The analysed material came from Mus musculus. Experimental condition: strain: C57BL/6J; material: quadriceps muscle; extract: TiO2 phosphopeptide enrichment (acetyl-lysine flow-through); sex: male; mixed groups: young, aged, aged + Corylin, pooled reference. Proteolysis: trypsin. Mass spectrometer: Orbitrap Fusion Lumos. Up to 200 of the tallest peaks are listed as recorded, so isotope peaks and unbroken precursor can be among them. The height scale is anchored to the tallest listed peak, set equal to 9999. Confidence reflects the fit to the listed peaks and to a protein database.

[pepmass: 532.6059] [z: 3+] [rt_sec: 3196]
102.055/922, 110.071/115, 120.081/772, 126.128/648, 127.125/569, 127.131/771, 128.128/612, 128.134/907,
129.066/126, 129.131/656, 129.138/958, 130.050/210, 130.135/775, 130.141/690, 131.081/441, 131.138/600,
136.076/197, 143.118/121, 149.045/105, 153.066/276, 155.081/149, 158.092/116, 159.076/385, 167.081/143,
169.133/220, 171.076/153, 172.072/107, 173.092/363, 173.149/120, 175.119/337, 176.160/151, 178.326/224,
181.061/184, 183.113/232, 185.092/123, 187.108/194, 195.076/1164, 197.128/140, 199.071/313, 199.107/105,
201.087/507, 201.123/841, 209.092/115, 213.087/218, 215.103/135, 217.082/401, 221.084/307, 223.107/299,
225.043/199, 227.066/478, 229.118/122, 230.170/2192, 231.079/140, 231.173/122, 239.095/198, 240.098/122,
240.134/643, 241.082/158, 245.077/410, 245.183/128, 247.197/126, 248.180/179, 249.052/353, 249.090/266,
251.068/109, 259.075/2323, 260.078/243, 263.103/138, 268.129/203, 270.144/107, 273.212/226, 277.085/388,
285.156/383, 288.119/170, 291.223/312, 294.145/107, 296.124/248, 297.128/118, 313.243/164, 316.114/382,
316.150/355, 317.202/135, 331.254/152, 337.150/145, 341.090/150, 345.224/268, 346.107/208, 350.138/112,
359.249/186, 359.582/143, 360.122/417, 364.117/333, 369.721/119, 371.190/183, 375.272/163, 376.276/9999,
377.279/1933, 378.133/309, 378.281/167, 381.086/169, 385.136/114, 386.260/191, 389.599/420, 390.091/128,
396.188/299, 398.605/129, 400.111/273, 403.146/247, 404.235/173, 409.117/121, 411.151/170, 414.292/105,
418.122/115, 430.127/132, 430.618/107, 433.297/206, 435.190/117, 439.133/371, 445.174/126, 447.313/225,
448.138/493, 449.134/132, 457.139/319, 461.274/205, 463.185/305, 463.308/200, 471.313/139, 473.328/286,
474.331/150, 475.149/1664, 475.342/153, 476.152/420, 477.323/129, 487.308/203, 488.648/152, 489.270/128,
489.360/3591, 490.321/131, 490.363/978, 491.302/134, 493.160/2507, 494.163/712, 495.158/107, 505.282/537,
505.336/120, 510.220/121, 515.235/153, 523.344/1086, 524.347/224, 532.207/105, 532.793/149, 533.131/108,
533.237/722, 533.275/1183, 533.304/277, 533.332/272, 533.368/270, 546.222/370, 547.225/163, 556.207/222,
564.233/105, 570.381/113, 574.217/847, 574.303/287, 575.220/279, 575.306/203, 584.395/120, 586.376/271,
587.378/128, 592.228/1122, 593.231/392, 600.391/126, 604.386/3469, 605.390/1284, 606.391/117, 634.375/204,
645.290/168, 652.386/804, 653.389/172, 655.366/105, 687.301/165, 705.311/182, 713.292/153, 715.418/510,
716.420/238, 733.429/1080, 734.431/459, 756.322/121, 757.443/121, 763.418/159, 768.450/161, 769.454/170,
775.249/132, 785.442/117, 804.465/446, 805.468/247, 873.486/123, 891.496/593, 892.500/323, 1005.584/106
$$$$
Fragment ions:
376.276	y1
489.360	y2
245.183	y2++
604.386	y3
733.429	y4
804.465	y5
891.496	y6
277.085	b2
378.133	b3
493.160	b4
592.228	b5
705.311	b6
359.249	y1-NH3
586.376	y3-H2O
715.418	y4-H2O
873.486	y6-H2O
213.087	b2-CH4SO
259.075	b2-H2O
360.122	b3-H2O
475.149	b4-H2O
574.217	b5-H2O
687.301	b6-H2O
102.055	a1
249.090	a2
350.138	a3
564.233	a5
131.081	internal SA-CO
159.076	internal SA
173.092	internal AE-CO
183.113	internal LS-H2O
187.108	internal DV-CO
199.071	internal TD-H2O
201.087	internal AE
201.123	internal LS
215.103	internal DV
217.082	internal TD
227.066	internal ED-H2O
229.118	internal DI
245.077	internal ED
288.119	internal SAE
316.114	internal AED
316.150	internal TDV
346.107	internal M[Oxidation]TD-H2O
364.117	internal M[Oxidation]TD
403.146	internal SAED
463.185	internal M[Oxidation]TDV
230.170	tag ion
126.128	reporter
127.125	reporter
127.131	reporter
128.128	reporter
128.134	reporter
129.131	reporter
129.138	reporter
130.135	reporter
130.141	reporter
131.138	reporter
231.173	tag ion M+1
260.078	b2-H2O M+1
377.279	y1 M+1
378.281	y1 M+2
476.152	b4-H2O M+1
490.363	y2 M+1
494.163	b4 M+1
575.220	b5-H2O M+1
587.378	y3-H2O M+1
593.231	b5 M+1
605.390	y3 M+1
606.391	y3 M+2
716.420	y4-H2O M+1
734.431	y4 M+1
805.468	y5 M+1
892.500	y6 M+1
Putative peptide: [Acetyl]-SM[Oxidation]TDVLSAEDIK[TMT6plex]
Reliability: high
Modifications: acetylation on the N-terminus, oxidation on M2 and a TMT 6/10/11-plex tag on K12
Bonds covered: 10 of 11
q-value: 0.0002
Protein match: Parvalbumin alpha (Pvalb, P32848)
Observed mass: 1594.796 Da